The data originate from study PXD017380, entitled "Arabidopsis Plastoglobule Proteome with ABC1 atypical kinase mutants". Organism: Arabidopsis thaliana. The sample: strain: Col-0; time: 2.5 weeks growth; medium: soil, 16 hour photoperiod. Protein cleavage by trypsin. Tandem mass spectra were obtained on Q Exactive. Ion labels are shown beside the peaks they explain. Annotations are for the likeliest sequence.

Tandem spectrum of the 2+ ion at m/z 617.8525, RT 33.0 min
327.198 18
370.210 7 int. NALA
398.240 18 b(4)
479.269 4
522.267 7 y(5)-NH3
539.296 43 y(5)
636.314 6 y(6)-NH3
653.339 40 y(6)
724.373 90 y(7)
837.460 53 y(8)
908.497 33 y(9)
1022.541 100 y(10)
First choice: VINALANPID[Dehydrated]GR (0.85)
Precursor mass error: +6.1 ppm
Intensity explained: 95%
Species: Arabidopsis thaliana
Residues whose order the peaks leave open: V1-I2, P8-R12